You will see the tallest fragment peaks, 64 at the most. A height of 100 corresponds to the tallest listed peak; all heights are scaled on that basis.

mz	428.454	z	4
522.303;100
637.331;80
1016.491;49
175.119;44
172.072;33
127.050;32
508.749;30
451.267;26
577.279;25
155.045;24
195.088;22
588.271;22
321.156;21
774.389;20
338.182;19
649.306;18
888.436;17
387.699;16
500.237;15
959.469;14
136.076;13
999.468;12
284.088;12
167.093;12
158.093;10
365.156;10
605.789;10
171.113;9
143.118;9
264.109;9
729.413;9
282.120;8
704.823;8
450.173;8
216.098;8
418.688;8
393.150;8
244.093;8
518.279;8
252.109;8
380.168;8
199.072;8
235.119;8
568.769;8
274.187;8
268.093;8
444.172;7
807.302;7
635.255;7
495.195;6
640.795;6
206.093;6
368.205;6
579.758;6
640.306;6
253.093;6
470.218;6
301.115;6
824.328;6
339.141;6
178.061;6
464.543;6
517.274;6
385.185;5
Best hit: LGNESGHGANHDALYR
Confidence: 99%
PTMs: none
Share of listed intensity explained: 75%
Measured neutral mass: 1709.787 Da
Order not shown by the fragments: L1-G2, N3-E4
Annotation: 522.30 y4 | 637.33 y5 | 1016.49 y9 | 175.12 y1 | 172.07 int GN | 508.75 y9^2 | 451.27 y3 | 577.28 y10^2 | 195.09 int GH | 321.16 y2-17 | 774.39 y6 | 338.18 y2 | 649.31 y12^2 | 888.44 y7 | 387.70 y6^2 | 500.24 y9-17^2 | 959.47 y8 | 136.08 immonium Y | 999.47 y9-17 | 167.09 int GH-28 | 158.09 y1-17 | 605.79 y11^2 | 171.11 b2 | 143.12 a2 | 264.11 int SGH-18 | 282.12 int SGH | 704.82 y13-18^2 | 216.10 int NE-28 | 244.09 int NE | 252.11 int NH | 380.17 int HGAN | 568.77 y10-17^2 | 640.80 y12-17^2 | 640.31 y12-18^2 | 253.09 int HD | 301.12 int GNE | 339.14 int SGHG | 385.19 y10^3

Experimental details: Proteolysis was carried out with trypsin. MS/MS fragmentation: HCD.